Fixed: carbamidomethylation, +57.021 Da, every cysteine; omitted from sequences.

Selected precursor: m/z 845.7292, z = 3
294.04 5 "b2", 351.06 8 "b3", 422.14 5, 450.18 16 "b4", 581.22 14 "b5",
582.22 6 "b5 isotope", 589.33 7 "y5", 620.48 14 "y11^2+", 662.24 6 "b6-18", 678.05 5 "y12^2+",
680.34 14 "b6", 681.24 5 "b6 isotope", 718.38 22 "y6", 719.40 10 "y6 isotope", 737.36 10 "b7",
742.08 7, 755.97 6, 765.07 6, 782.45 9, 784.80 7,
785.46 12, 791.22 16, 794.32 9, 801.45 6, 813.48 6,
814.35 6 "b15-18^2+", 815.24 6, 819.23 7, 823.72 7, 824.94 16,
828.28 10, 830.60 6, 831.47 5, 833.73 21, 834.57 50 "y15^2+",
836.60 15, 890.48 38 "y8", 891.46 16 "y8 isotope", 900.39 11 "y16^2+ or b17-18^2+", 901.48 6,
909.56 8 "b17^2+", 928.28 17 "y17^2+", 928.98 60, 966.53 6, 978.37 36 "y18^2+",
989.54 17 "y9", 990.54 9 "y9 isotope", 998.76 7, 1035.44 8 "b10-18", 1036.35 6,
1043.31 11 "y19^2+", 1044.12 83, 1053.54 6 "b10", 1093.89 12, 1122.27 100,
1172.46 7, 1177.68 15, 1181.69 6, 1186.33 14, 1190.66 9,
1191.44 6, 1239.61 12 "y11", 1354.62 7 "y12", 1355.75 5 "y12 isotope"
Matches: {"(fo)-HQGVMVGMGQKDSYVGDEAQSKR": 0.80, "anything else": 0.20}
Neutral mass: 2534.166 Da

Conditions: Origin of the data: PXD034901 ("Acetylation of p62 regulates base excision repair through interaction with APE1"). Organism of origin: Homo sapiens. Recorded for this sample: material: cells; genotype: Flag-p62 K264Q (acetylation-mimic) expression; treatment: pull-down bait Flag-p62-K264Q; extract: Flag-M2 affinity purification. Peptides were produced with trypsin as the protease. Fragmentation was carried out by CID, with LTQ Orbitrap Elite as the instrument. Fragment masses are of low resolution, good to about 0.5 m/z.